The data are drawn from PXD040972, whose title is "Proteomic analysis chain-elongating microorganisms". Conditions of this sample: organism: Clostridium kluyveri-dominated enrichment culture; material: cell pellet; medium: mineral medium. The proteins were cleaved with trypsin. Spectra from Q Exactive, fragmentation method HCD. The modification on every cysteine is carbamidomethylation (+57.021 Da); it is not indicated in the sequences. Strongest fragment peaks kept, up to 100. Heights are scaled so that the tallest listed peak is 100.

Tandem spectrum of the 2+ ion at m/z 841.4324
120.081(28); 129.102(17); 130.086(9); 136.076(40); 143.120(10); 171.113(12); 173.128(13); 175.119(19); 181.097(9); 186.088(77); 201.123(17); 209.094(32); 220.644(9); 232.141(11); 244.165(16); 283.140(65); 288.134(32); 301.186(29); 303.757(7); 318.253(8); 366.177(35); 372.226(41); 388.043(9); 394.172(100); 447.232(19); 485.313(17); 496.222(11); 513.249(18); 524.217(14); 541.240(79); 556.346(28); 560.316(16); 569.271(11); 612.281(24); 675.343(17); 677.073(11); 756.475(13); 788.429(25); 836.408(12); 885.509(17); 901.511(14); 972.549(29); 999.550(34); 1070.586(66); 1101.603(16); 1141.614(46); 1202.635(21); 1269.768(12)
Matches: {"(pyro)-QPGQFAANETVAIAGPK": "near certain, 99%"}
Calculated monoisotopic mass: 1680.8471 Da; Precursor mass error: +1.8 ppm; Intensity explained: 71%; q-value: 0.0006
Matched peaks:
120.08 imm(F)
129.10 y1-H2O
130.09 y1-NH3
143.12 int. VA-CO
171.11 int. VA
173.13 int. TV-CO
181.10 a2
186.09 int. GQ
201.12 int. TV
209.09 b2
244.17 y2
283.14 int. PGQ
301.19 y3
366.18 a4
372.23 y4
394.17 b4
485.31 y5
513.25 a5
524.22 b5-NH3
541.24 b5
556.35 y6
612.28 b6
756.48 y8
885.51 y9
999.55 y10
1070.59 y11
1141.61 y12